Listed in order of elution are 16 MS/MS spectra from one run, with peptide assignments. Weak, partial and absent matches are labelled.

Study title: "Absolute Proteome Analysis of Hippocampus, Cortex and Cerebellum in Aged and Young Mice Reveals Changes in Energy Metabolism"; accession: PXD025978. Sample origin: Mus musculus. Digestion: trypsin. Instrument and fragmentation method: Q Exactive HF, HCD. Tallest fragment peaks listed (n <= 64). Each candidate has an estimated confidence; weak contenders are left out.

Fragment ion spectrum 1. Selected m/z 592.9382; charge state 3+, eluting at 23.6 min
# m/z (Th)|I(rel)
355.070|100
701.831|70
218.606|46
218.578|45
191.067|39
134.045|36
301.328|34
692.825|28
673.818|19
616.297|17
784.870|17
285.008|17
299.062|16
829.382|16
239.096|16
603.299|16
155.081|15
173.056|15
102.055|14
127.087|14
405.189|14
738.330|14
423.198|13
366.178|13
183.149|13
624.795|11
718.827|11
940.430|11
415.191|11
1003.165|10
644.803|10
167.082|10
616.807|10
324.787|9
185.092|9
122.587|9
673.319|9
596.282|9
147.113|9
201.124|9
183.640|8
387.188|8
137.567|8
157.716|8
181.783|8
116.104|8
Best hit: GPGPGGPGGAGGARGGAGGGPSGD [90%]
Modified residues: none; Chemical formula: C70H109N27O28; Taxon: Mus musculus; Observed mass: 1775.793 Da
Marked peaks: b(20)++ (701.831); y(2)+ (191.067); y(1)+ (134.045); b(20)-H2O++ (692.825); b(17)++ (616.297); b(22)-H2O++ (784.870); b(2)+ (155.081); y(2)-H2O+ (173.056); a(2)+ (127.087); b(6)-H2O+ (405.189); b(6)+ (423.198); b(5)+ (366.178); y(12)-H2O+ (940.430); b(18)++ (644.803); b(19)++ (673.319)

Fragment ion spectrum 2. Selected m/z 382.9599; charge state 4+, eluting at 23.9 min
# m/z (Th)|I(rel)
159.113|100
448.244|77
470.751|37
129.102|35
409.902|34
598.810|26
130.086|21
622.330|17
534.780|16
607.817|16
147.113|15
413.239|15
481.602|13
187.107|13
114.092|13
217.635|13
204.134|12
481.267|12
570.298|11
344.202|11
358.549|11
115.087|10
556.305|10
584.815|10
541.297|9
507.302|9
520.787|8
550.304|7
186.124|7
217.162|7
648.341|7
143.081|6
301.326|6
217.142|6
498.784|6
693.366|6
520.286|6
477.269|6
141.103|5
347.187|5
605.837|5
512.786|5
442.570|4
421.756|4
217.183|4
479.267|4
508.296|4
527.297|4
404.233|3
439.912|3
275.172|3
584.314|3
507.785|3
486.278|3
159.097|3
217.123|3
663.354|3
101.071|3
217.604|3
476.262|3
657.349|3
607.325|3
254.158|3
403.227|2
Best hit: SVDGRQIRVDQAGK [99%]
Modified residues: none; Chemical formula: C62H109N23O22; Taxon: Mus musculus; Observed mass: 1527.810 Da
Marked peaks: a(2)+ (159.113); y(12)+++ (448.244); y(1)-H2O+ (129.102); y(11)+++ (409.902); y(1)-NH3+ (130.086); y(1)+ (147.113); y(13)+++ M+1 (481.602); b(2)+ (187.107); y(2)+ (204.134); y(13)+++ (481.267); y(2)-H2O+ (186.124); y(9)-H2O++ (498.784); y(11)-NH3++ (605.837); b(12)+++ (442.570); y(3)+ (275.172); y(9)++ (507.785); b(12)++ (663.354); immonium Q (101.071); y(4)+ (403.227)

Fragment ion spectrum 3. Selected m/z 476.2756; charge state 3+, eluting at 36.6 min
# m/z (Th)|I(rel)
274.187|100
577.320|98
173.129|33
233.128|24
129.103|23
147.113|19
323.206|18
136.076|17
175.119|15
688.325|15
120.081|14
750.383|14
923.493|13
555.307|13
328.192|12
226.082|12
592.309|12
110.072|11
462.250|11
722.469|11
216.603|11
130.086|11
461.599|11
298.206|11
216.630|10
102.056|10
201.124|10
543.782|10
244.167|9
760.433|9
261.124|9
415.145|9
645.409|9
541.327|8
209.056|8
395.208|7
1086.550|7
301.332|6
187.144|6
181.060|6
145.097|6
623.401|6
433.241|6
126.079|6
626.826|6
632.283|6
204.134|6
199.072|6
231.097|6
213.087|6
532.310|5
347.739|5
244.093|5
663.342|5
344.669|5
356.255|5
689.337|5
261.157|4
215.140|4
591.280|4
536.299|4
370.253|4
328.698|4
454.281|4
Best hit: TLRRLVPDSDVR [90%]
Modified residues: none; Chemical formula: C60H107N21O19; Taxon: Mus musculus; Observed mass: 1425.805 Da
Marked peaks: y(2)+ (274.187); b(10)++ (577.320); y(1)+ (175.119); y(6)+ (688.325); b(6)-NH3+ (722.469); int. PDSD (415.145); a(2)+ (187.144); b(5)-NH3+ (623.401); y(6)++ (344.669); b(2)+ (215.140); y(5)+ (591.280); b(6)++ (370.253)

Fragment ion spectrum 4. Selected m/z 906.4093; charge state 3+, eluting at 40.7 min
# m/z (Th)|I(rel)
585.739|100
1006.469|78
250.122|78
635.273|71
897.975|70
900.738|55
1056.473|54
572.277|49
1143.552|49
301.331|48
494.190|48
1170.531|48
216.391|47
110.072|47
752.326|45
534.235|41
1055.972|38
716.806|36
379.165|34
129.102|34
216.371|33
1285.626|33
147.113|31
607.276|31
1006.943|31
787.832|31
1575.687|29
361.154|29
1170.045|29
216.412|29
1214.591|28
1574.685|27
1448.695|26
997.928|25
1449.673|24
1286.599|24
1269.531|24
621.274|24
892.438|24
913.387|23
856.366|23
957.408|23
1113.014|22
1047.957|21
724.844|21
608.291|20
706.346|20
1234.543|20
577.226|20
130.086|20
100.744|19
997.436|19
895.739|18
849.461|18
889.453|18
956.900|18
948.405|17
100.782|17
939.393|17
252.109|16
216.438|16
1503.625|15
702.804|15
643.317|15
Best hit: NHRESNSNQCVYAAHNSVVIDECK [99%]
Modified residues: none; Chemical formula: C110H173N37O40S2; Observed mass: 2716.206 Da
Marked peaks: b(10)++ (585.739); y(9)+ (1006.469); y(2)+ (250.122); b(11)++ (635.273); precursor-NH3+++ (900.738); b(19)++ M+1 (1056.473); y(10)++ (572.277); y(10)+ (1143.552); y(4)+ (494.190); immonium H (110.072); b(13)++ (752.326); b(9)++ (534.235); b(19)++ (1055.972); b(12)++ (716.806); y(3)+ (379.165); y(1)-H2O+ (129.102); y(12)+ (1285.626); y(1)+ (147.113); y(5)+ (607.276); b(14)++ (787.832); b(14)+ M+1 (1575.687); y(3)-H2O+ (361.154); b(21)++ (1170.045); y(11)+ (1214.591); b(14)+ (1574.685); y(13)+ (1448.695); b(18)-NH3++ (997.928); b(11)+ (1269.531); y(8)+ (892.438); b(16)++ (913.387); b(15)++ (856.366); b(17)++ M+1 (957.408); y(13)++ (724.844); y(6)+ (706.346); b(22)++ (1234.543); b(10)-NH3++ (577.226); y(1)-NH3+ (130.086); b(18)-H2O++ (997.436); b(17)++ (956.900); b(17)-NH3++ (948.405); b(8)+ (939.393); b(2)+ (252.109); b(13)+ (1503.625); y(12)++ (643.317)

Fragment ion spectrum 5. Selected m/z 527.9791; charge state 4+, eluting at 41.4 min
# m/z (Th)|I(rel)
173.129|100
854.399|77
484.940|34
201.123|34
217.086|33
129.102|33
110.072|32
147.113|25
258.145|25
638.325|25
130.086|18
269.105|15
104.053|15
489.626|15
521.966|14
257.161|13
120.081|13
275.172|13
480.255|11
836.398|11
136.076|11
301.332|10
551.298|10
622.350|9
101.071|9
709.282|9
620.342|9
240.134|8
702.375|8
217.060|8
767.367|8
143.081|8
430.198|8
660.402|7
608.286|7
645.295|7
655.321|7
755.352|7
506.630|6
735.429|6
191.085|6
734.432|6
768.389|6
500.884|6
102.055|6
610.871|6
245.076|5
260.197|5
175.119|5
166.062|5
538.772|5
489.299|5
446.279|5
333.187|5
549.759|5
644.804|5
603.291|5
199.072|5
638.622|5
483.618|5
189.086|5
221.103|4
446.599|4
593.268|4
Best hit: MHARDFTVSAM(ox)HGDM(ox)DQK [90%]
Modified residues: oxidation on M11 and oxidation on M15; Chemical formula: C85H133N27O30S3; Taxon: Mus musculus; Observed mass: 2107.887 Da
Marked peaks: y(1)-H2O+ (129.102); immonium H (110.072); y(1)+ (147.113); y(2)-NH3+ (258.145); y(1)-NH3+ (130.086); b(2)+ (269.105); immonium M (104.053); y(2)-H2O+ (257.161); immonium F (120.081); y(2)+ (275.172); immonium Q (101.071); y(6)+ (709.282); b(7)++ (430.198); b(10)-H2O++ (549.759)
Likely co-fragmented peptide: SISESAFSAR (2+), giving y(1)+ (175.119); b(2)+ (201.123); y(3)+ (333.187); y(4)+ (480.255); y(6)+ (638.325); y(7)+ (767.367); y(8)+ (854.399)

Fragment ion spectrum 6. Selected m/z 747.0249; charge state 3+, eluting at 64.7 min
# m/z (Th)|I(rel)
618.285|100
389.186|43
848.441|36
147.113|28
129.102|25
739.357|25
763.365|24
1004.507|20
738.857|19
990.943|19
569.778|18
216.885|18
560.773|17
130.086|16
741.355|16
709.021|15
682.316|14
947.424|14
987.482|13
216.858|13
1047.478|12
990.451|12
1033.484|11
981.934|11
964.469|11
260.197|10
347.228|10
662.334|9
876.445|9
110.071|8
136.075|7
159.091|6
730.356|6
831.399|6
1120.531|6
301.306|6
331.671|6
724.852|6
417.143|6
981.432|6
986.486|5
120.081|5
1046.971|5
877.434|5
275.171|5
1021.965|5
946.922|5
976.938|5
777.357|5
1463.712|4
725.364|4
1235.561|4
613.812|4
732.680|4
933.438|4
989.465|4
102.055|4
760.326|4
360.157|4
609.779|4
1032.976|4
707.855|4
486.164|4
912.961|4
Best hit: DRRYADLTEDQLPSCESLK [99%]
Modified residues: none; Chemical formula: C93H151N27O35S; Taxon: Mus musculus; Observed mass: 2238.053 Da
Marked peaks: b(10)++ (618.285); b(6)++ (389.186); y(1)+ (147.113); y(1)-H2O+ (129.102); b(12)++ M+1 (739.357); y(7)+ (763.365); y(9)+ (1004.507); b(12)++ (738.857); b(9)++ (560.773); y(1)-NH3+ (130.086); precursor-NH3+++ (741.355); b(11)++ (682.316); y(9)-NH3+ (987.482); b(17)++ (990.451); b(17)-NH3++ (981.934); y(2)+ (260.197); y(3)+ (347.228); b(5)+ (662.334); y(8)+ (876.445); immonium Y (136.075); b(9)+ (1120.531); b(5)++ (331.671); int. PSCE (417.143); b(17)-H2O++ (981.432); y(9)-H2O+ (986.486); b(18)++ (1046.971); b(16)++ (946.922); b(6)+ (777.357); b(10)+ (1235.561); immonium E (102.055); b(6)-NH3+ (760.326); b(10)-NH3++ (609.779)

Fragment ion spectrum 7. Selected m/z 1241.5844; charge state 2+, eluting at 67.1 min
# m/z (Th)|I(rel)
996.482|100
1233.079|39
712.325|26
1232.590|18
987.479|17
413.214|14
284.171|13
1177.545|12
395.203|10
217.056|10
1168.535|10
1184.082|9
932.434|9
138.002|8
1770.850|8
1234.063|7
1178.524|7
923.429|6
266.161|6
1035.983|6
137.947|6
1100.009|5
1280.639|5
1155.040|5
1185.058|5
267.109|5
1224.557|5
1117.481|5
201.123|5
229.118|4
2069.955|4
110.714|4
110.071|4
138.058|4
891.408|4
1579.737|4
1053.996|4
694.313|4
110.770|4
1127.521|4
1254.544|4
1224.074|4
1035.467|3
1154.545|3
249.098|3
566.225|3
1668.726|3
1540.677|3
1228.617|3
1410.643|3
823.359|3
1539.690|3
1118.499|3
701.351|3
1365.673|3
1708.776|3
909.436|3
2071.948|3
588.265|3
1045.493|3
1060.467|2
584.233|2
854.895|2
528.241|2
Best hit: DLFDPIIEERHGGYQPSDEHK [99%]
Modified residues: none; Chemical formula: C109H160N30O37; Taxon: Mus musculus; Observed mass: 2481.154 Da
Marked peaks: y(17)++ (996.482); precursor-NH3++ (1233.079); y(6)+ (712.325); precursor-H2O++ (1232.590); y(17)-H2O++ (987.479); y(3)+ (413.214); y(2)+ (284.171); y(3)-H2O+ (395.203); b(20)++ (1168.535); y(20)++ (1184.082); b(15)+ (1770.850); y(2)-H2O+ (266.161); b(19)++ (1100.009); int. EH (267.109); y(10)+ (1117.481); a(2)+ (201.123); b(2)+ (229.118); b(18)+ (2069.955); immonium H (110.071); y(15)++ (891.408); y(18)++ (1053.996); y(6)-H2O+ (694.313); y(19)++ (1127.521); y(11)+ (1254.544); b(18)++ (1035.467); int. EH-H2O (249.098); y(14)+ (1668.726); b(10)+ (1228.617); y(12)+ (1410.643); y(7)-NH3+ (823.359); y(13)+ (1539.690); b(6)+ (701.351); b(11)+ (1365.673); b(5)+ (588.265); y(18)-NH3++ (1045.493); y(9)+ (1060.467); y(4)+ (528.241)

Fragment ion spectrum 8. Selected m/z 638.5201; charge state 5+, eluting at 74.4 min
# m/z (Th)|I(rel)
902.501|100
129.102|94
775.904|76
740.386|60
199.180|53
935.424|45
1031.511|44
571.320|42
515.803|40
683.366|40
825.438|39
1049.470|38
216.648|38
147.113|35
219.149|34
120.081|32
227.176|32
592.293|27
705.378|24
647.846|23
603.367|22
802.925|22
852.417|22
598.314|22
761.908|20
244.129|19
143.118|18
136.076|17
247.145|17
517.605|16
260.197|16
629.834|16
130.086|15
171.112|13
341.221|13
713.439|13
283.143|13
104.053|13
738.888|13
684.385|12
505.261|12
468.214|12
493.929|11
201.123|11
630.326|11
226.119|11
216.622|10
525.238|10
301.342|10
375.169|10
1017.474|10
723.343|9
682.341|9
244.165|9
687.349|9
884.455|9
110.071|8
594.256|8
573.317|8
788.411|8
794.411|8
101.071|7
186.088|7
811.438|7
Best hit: KPRPTRAEGSDVANAVLDGADCIM(ox)LSGETAK [90%]
Modified residues: oxidation on M24; Chemical formula: C131H222N40O48S2; Taxon: Mus musculus; Observed mass: 3187.564 Da
Marked peaks: y(1)-H2O+ (129.102); b(15)++ (775.904); b(14)++ (740.386); b(13)++ (683.366); b(16)++ (825.438); y(1)+ (147.113); y(6)+ (592.293); y(7)+ (705.378); b(12)++ (647.846); y(8)+ (852.417); b(11)++ (598.314); y(5)-H2O++ (244.129); b(15)+++ (517.605); y(1)-NH3+ (130.086); immonium M (104.053); y(5)+ (505.261); b(14)+++ (493.929); y(2)-NH3+ (201.123); y(8)-CH4SO+ (788.411)

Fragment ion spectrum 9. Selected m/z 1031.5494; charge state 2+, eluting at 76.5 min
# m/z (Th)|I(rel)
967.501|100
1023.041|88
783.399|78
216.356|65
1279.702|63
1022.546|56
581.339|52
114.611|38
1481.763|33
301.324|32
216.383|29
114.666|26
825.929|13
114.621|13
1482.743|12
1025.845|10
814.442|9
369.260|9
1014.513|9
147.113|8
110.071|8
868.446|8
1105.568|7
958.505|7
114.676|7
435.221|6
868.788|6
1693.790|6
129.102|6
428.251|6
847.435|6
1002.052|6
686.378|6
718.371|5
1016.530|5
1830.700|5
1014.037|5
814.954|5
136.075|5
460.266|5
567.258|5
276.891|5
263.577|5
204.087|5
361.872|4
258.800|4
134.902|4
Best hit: RLVPDSDVRFLLSESGSGK [90%]
Modified residues: none; Chemical formula: C89H148N26O30; Taxon: Mus musculus; Observed mass: 2061.084 Da
Marked peaks: precursor-NH3++ (1023.041); b(7)+ (783.399); y(12)+ (1279.702); precursor-H2O++ (1022.546); b(5)+ (581.339); y(14)+ (1481.763); b(14)++ (814.442); b(3)+ (369.260); y(1)+ (147.113); b(18)++ (958.505); y(5)+ (435.221); y(1)-H2O+ (129.102); y(16)++ (847.435)

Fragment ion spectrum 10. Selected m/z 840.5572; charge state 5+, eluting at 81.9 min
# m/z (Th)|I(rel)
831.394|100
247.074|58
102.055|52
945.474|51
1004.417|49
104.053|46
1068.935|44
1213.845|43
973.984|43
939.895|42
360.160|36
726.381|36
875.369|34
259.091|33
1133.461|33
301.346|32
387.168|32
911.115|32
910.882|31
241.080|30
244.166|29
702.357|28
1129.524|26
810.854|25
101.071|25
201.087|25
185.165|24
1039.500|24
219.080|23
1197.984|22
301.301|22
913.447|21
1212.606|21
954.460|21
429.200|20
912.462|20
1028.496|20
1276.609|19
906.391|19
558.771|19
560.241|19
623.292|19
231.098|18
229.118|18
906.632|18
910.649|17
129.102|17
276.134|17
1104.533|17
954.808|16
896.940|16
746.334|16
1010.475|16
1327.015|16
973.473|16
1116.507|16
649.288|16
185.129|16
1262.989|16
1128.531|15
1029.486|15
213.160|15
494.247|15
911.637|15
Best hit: MDLAEPPWHMPLQEEEEEEEEEEEEREEEEREK [90%]
Modified residues: none; Chemical formula: C174H260N44O73S2; Taxon: Mus musculus; Observed mass: 4197.750 Da
Marked peaks: b(2)+ (247.074); immonium E (102.055); y(15)++ (1004.417); immonium M (104.053); y(16)++ (1068.935); y(28)+++ (1213.845); y(14)++ (939.895); b(3)+ (360.160); y(13)++ (875.369); y(17)++ (1133.461); y(12)++ (810.854); immonium Q (101.071); a(2)+ (219.080); y(18)++ (1197.984); int. DLAE (429.200); b(5)+ (560.241); y(1)-H2O+ (129.102); y(8)+ (1104.533); y(11)++ (746.334); y(20)++ (1327.015); int. PPWHM (649.288)

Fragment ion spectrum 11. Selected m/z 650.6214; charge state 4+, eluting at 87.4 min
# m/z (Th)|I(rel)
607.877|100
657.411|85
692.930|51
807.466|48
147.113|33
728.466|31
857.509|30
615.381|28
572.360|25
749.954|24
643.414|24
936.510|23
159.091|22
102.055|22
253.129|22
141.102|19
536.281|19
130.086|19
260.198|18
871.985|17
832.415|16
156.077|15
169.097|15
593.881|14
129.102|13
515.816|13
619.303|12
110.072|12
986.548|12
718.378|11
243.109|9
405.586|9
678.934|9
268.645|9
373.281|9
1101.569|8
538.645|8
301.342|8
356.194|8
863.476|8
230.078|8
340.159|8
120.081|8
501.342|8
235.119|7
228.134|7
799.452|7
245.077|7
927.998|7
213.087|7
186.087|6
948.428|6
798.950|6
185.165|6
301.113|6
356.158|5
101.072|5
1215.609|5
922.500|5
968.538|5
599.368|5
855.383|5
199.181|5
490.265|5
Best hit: GRVTPRHILLAVANDEELNQLLK [99%]
Modified residues: none; Chemical formula: C114H195N35O34; Taxon: Mus musculus; Observed mass: 2598.456 Da
Marked peaks: b(11)++ (607.877); b(12)++ (657.411); b(13)++ (692.930); b(15)++ (807.466); y(1)+ (147.113); y(6)+ (728.466); y(7)+ (857.509); y(5)+ (615.381); b(10)++ (572.360); b(14)++ (749.954); b(17)++ (936.510); immonium E (102.055); y(1)-NH3+ (130.086); y(2)+ (260.198); b(16)++ (871.985); y(1)-H2O+ (129.102); b(9)++ (515.816); immonium H (110.072); y(8)+ (986.548); int. NQ (243.109); b(11)+++ (405.586); y(3)+ (373.281); y(9)+ (1101.569); b(15)+++ (538.645); int. LNQ (356.194); b(16)-NH3++ (863.476); int. ND (230.078); y(4)+ (501.342); int. LN (228.134); b(15)-NH3++ M+1 (799.452); int. DE (245.077); b(17)-NH3++ (927.998); int. AN (186.087); b(15)-NH3++ (798.950); int. AND (301.113); immonium Q (101.072); y(10)+ (1215.609); y(8)-H2O+ (968.538); b(11)-NH3++ (599.368)

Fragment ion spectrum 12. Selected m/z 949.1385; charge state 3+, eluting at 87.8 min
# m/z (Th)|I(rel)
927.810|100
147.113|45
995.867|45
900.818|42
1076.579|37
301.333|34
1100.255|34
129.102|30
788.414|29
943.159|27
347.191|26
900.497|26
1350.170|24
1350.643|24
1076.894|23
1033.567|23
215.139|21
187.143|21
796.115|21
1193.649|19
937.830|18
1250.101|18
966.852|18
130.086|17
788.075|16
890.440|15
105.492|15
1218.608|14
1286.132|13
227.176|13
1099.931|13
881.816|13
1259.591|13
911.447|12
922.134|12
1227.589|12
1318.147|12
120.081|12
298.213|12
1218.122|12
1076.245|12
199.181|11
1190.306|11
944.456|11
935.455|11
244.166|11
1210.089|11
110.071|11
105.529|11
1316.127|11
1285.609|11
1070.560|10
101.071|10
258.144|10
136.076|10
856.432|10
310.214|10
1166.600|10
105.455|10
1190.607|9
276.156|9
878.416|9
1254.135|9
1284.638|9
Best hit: ITITNDQNRLTPEEIERM(ox)VNDAEK [60%]
Observed mass: 2844.394 Da
Marked peaks: y(1)+ (147.113); y(1)-H2O+ (129.102); y(3)+ (347.191); b(23)++ (1350.170); b(2)+ (215.139); a(2)+ (187.143); b(21)++ (1250.101); y(1)-NH3+ (130.086); y(21)++ (1259.591); y(21)-CH4SO++ (1227.589); y(22)++ (1316.127); b(22)++ (1285.609); immonium Q (101.071); y(2)-H2O+ (258.144); b(3)-H2O+ (310.214); y(2)+ (276.156)

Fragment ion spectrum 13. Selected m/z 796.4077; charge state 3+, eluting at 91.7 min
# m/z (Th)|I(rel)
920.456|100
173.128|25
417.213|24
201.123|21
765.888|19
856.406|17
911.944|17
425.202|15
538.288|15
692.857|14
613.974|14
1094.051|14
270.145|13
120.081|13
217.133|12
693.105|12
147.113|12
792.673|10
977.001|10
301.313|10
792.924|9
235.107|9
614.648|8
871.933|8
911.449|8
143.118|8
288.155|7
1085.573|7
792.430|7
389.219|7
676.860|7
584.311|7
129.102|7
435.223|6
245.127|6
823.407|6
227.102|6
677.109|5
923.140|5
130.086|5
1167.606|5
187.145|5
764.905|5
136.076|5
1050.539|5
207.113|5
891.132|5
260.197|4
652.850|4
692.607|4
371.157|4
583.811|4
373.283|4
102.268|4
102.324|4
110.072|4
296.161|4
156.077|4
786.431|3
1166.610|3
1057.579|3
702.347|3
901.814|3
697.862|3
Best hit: SISFIPPDGEFELMRYRTTK [90%]
Modified residues: none; Chemical formula: C108H167N27O32S; Taxon: Mus musculus; Observed mass: 2386.201 Da
Marked peaks: y(15)++ (920.456); a(2)+ (173.128); b(4)-H2O+ (417.213); b(2)+ (201.123); y(12)++ (765.888); y(15)-NH3++ (911.944); y(18)++ (1094.051); b(3)-H2O+ (270.145); immonium F (120.081); y(1)+ (147.113); y(16)++ (977.001); int. SF (235.107); y(14)++ (871.933); y(15)-H2O++ (911.449); b(3)+ (288.155); y(1)-H2O+ (129.102); b(4)+ (435.223); y(13)++ (823.407); y(1)-NH3+ (130.086); immonium Y (136.076); y(17)++ (1050.539); int. SF-CO (207.113)

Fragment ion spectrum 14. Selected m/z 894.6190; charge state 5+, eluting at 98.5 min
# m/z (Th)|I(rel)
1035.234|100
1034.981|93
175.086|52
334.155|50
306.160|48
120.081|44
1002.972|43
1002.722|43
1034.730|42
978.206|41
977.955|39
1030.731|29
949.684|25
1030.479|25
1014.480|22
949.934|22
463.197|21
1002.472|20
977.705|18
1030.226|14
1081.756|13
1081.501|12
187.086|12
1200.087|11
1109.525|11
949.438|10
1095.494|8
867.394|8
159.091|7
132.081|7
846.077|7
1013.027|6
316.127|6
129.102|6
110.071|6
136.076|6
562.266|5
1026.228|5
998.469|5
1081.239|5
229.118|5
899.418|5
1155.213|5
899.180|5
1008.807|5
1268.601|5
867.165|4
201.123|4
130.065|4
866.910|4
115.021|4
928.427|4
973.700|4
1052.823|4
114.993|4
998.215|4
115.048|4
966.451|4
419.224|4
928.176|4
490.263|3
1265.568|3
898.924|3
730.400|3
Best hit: FWEVISDEHGIDPTGSYHGDSDLQLERINVYYNEATGNK [90%]
Modified residues: none; Chemical formula: C197H286N52O68; Taxon: Mus musculus; Observed mass: 4468.059 Da
Marked peaks: b(2)+ (334.155); a(2)+ (306.160); immonium F (120.081); y(27)+++ (1014.480); b(3)+ (463.197); y(21)++ (1200.087); y(30)+++ (1109.525); immonium W (159.091); y(22)+++ (846.077); y(17)++ (1013.027); y(1)-H2O+ (129.102); immonium H (110.071); immonium Y (136.076); b(4)+ (562.266); y(31)+++ (1155.213); y(22)++ (1268.601); y(28)+++ (1052.823); y(4)+ (419.224); y(5)+ (490.263); y(34)+++ (1265.568)

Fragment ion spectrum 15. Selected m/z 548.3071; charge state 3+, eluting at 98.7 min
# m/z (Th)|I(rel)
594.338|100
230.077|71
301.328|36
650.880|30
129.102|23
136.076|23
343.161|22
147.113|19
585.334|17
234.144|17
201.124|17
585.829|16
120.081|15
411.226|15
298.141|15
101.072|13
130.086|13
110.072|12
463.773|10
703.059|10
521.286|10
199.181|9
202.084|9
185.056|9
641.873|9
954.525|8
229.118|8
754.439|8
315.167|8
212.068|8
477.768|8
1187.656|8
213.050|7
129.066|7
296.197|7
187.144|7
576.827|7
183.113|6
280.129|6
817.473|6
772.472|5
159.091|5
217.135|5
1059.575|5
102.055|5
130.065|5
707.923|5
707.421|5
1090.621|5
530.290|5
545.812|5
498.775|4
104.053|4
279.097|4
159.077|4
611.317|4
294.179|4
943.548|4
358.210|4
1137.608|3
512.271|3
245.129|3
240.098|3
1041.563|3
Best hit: DNIIPFLRVFGHSK [99%]
Modified residues: none; Chemical formula: C77H119N21O19; Observed mass: 1641.899 Da
Marked peaks: y(10)++ (594.338); b(2)+ (230.077); y(11)++ (650.880); y(1)-H2O+ (129.102); b(3)+ (343.161); y(1)+ (147.113); y(10)-H2O++ (585.334); y(2)+ (234.144); y(10)-NH3++ (585.829); immonium F (120.081); y(1)-NH3+ (130.086); immonium H (110.072); a(2)+ (202.084); y(11)-H2O++ (641.873); a(3)+ (315.167); b(2)-H2O+ (212.068); b(2)-NH3+ (213.050); int. PF-CO (217.135); y(12)++ M+1 (707.923); y(12)++ (707.421); y(9)+ (1090.621); y(9)++ (545.812); y(8)+ (943.548); int. IPF (358.210); int. PF (245.129)

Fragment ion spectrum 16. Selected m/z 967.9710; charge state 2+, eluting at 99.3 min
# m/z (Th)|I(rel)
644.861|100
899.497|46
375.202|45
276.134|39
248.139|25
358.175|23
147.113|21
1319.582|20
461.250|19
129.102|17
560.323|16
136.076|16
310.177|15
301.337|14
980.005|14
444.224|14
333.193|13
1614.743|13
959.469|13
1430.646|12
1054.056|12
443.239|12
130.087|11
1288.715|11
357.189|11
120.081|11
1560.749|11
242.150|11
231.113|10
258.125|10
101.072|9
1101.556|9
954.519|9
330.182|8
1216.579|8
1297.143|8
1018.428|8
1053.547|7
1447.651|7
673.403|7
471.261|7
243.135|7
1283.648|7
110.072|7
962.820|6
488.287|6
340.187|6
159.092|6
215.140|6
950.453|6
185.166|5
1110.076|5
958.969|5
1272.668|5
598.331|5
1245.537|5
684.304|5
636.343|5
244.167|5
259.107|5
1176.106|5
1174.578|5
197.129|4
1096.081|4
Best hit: QFVLQCDSDPELVQWK [99%]
Modified residues: none; Chemical formula: C87H131N21O27S; Taxon: Mus musculus; Observed mass: 1933.927 Da
Marked peaks: y(7)+ (899.497); b(3)+ (375.202); b(2)+ (276.134); a(2)+ (248.139); b(3)-NH3+ (358.175); y(1)+ (147.113); y(11)+ (1319.582); y(3)+ (461.250); y(1)-H2O+ (129.102); y(4)+ (560.323); y(3)-NH3+ (444.224); y(2)+ (333.193); y(3)-H2O+ (443.239); y(1)-NH3+ (130.087); b(3)-H2O+ (357.189); immonium F (120.081); y(13)+ (1560.749); int. LQ (242.150); b(2)-H2O+ (258.125); a(1)+ (101.072); y(9)+ (1101.556); y(10)+ (1216.579); b(9)-H2O+ (1018.428); y(12)+ (1447.651); y(5)+ (673.403); b(4)-NH3+ (471.261); int. EL (243.135); b(4)+ (488.287); int. PEL (340.187); immonium W (159.092); int. EL-CO (215.140); precursor-H2O++ (958.969); b(5)-H2O+ (598.331); b(2)-NH3+ (259.107)